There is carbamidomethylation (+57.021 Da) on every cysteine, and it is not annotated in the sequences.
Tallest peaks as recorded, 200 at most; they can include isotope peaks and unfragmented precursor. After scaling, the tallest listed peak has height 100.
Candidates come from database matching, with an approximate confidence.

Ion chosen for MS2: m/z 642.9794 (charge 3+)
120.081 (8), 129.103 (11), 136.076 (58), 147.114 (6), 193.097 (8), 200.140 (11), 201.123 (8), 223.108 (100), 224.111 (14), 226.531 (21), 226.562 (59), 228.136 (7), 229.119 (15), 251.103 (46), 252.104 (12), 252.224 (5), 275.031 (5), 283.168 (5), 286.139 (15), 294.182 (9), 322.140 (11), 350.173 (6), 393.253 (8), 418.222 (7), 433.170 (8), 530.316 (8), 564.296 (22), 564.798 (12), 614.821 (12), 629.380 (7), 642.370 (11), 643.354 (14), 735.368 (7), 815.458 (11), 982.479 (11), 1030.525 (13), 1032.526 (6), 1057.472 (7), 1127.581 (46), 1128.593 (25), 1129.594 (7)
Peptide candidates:
  SYVEGYTPSQADVHVFK [99%]
Calculated mass: 1925.9159 Da; Explained intensity: 70%; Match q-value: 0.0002; Protein: Translation elongation factor EF1B beta/delta subunit guanine nucleotide exchange domain-containing protein (FOMPIDRAFT_1024476, S8E160); Observed mass: 1925.916 Da; Order not fixed by the main ion series: S1-Y2, E4-Y6, S9-D12
Matched peaks: 120.08 is imm F | 129.10 is y1-H2O | 136.08 is imm Y | 147.11 is y1 | 201.12 is internal-VE-CO | 223.11 is a2 | 224.11 is a2 iso1 | 229.12 is internal-VE | 251.10 is b2 | 252.10 is b2 iso1 | 286.14 is internal-VEG | 294.18 is y2 | 322.14 is internal-GYT | 350.17 is b3 | 393.25 is y3 | 530.32 is y4 | 564.30 is y10(2+) | 564.80 is y10(2+) iso1 | 614.82 is y11(2+) | 629.38 is y5 | 1030.53 is y9 | 1127.58 is y10 | 1128.59 is y10 iso1 | 1129.59 is y10 iso2

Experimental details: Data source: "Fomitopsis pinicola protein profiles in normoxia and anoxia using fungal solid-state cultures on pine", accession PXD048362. The biological source of the sample is Fomitopsis pinicola. Protease for the digest: trypsin. Note that the instrument was Orbitrap Exploris 480.